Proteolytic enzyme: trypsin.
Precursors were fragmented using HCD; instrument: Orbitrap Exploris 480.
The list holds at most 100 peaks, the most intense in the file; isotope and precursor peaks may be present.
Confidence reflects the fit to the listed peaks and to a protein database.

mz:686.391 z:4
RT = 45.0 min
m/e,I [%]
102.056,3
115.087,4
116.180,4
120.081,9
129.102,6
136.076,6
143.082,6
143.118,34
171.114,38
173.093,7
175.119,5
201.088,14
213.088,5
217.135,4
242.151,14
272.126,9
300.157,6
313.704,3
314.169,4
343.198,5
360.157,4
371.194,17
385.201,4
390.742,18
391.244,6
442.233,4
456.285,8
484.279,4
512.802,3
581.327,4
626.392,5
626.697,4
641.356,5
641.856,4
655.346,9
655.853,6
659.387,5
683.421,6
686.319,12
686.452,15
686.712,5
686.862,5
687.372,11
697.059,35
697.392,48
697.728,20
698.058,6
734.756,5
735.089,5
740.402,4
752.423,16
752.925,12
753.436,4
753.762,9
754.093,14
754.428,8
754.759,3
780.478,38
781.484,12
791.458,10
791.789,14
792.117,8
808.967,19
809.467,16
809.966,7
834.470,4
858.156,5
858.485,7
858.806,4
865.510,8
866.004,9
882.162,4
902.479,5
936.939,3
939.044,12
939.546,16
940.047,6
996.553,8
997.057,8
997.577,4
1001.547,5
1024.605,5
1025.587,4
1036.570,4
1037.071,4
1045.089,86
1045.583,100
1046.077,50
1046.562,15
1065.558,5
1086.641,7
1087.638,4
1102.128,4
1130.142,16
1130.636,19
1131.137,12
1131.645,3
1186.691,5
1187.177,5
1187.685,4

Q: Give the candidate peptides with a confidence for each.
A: VAAELGLPDFIIWRHPFPGPGLAIR (0.99)

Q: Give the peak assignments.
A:
m/z 175.12: y(1)
m/z 626.39: y(6)
m/z 313.70: y(6)(2+)
m/z 683.42: y(7)
m/z 780.48: y(8)
m/z 390.74: y(8)(2+)
m/z 1024.61: y(10)
m/z 512.80: y(10)(2+)
m/z 581.33: y(11)(2+)
m/z 659.39: y(12)(2+)
m/z 752.42: y(13)(2+)
m/z 808.97: y(14)(2+)
m/z 865.51: y(15)(2+)
m/z 939.04: y(16)(2+)
m/z 996.55: y(17)(2+)
m/z 1045.09: y(18)(2+)
m/z 697.06: y(18)(3+)
m/z 734.76: y(19)(3+)
m/z 1130.14: y(20)(2+)
m/z 753.76: y(20)(3+)
m/z 1186.69: y(21)(2+)
m/z 834.47: y(22)(3+)
m/z 858.16: y(23)(3+)
m/z 171.11: b(2)
m/z 242.15: b(3)
m/z 371.19: b(4)
m/z 484.28: b(5)
m/z 791.46: b(14)(2+)
m/z 1036.57: y(18)-NH3(2+)
m/z 143.12: a(2)
m/z 343.20: a(4)
m/z 456.29: a(5)
m/z 115.09: internal AA-CO
m/z 143.08: internal AA
m/z 173.09: internal AE-CO
m/z 201.09: internal AE
m/z 213.09: internal PD
m/z 272.13: internal AAE
m/z 300.16: internal ELG
m/z 360.16: internal PDF
m/z 102.06: imm. E
m/z 120.08: imm. F
m/z 391.24: y(8)(2+) 13C
m/z 697.39: y(18)(3+) 13C
m/z 697.73: y(18)(3+) 13C2
m/z 698.06: y(18)(3+) 13C3
m/z 735.09: y(19)(3+) 13C
m/z 752.93: y(13)(2+) 13C
m/z 754.09: y(20)(3+) 13C
m/z 754.43: y(20)(3+) 13C2
m/z 754.76: y(20)(3+) 13C3
m/z 781.48: y(8) 13C
m/z 809.47: y(14)(2+) 13C
m/z 809.97: y(14)(2+) 13C2
m/z 858.49: y(23)(3+) 13C
m/z 939.55: y(16)(2+) 13C
m/z 940.05: y(16)(2+) 13C2
m/z 997.06: y(17)(2+) 13C
m/z 1037.07: y(18)-NH3(2+) 13C
m/z 1045.58: y(18)(2+) 13C
m/z 1046.08: y(18)(2+) 13C2
m/z 1130.64: y(20)(2+) 13C
m/z 1131.14: y(20)(2+) 13C2
m/z 1131.65: y(20)(2+) 13C3

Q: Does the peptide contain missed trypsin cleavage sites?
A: The sequence shows 1: after R14.

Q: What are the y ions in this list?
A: y1, y6, y7, y8, y10, y11, y12, y13, y14, y15, y16, y17, y18, y19, y20, y21, y22 and y23.